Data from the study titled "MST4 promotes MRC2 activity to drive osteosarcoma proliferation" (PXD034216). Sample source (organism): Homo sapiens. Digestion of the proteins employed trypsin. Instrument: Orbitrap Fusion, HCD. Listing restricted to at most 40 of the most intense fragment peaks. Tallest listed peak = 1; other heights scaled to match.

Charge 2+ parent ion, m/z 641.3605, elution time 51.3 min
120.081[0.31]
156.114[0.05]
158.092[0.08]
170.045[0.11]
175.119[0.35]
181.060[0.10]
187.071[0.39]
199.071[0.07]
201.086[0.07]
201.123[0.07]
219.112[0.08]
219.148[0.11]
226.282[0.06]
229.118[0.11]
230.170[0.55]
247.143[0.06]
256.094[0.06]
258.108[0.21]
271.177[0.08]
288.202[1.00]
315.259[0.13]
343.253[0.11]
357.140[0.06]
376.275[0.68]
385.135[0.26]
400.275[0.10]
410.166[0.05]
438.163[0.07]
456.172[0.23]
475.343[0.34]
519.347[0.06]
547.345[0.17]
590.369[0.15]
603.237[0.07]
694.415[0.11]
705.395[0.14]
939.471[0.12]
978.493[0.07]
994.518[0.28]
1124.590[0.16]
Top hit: [+229.1629]-IGFFQGDIR [99%]
Explained intensity: 47% | Bonds covered: 6 of 8 | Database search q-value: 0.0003 | From protein: Long-chain-fatty-acid--CoA ligase 1 (ACSL1, P33121) | Position in protein: 341-349 | Taxon: Homo sapiens | Observed mass: 1280.706 Da | Order not fixed by the main ion series: Q5-D7
Peak labels:
  120.081 immonium F
  158.092 y_1-NH3+
  175.119 y_1+
  230.170 cleaved tag
  271.177 y_2-NH3+
  288.202 y_2+
  315.259 a_1+
  343.253 b_1+
  400.275 b_2+
  519.347 a_3+
  547.345 b_3+
  694.415 b_4+
  939.471 y_8+
  994.518 b_7+